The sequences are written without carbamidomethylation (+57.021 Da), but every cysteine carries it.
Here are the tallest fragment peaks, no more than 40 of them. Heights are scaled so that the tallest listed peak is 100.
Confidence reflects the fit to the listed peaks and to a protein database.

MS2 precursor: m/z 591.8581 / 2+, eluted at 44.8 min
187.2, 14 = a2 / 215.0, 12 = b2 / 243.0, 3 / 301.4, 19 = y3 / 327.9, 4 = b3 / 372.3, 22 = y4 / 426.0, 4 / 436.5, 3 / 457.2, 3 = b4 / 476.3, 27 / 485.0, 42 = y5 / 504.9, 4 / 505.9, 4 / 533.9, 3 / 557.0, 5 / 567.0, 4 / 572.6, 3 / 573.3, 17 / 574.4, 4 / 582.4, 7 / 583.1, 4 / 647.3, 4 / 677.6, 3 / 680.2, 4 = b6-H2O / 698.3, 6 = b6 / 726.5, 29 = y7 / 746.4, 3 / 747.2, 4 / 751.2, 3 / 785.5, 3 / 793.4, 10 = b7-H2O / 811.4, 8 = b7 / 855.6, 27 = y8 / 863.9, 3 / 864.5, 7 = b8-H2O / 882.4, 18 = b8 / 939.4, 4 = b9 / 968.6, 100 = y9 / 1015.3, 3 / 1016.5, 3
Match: TILEQLIAGPK
P(correct): 99%
Elemental formula: C54H95N13O16 | Precursor error: -0.3 ppm | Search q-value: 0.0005 | From protein: Sporulation and spore germination (CLNEO_15710, A0A136WER8) | Residues: 210-220 | Precursor neutral mass: 1181.702 Da | Residues the ladder does not order: T1-I2, Q5-L6, P10-K11

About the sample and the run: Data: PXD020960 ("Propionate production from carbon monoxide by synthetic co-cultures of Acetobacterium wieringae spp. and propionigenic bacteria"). The study's record names Acetobacterium wieringae and Anaerotignum neopropionicum DSM 3847. The sample: strain: Acetobacterium wieringae strain JM + Anaerotignum neopropionicum DSM 3847; material: cell pellet; treatment: carbon monoxide with 20 mM acetate; medium: basal medium with 1 mM formate, 0.1 g/L yeast extract, 20 mM acetate, CO/N2/CO2 (50:30:20) headspace; time: day 15; extract: SDS lysate, in-gel trypsin digest; fraction: gel slice 3. Digestion: trypsin. Acquisition: CID on LTQ Orbitrap. Expect fragment mass errors of up to 0.5 m/z.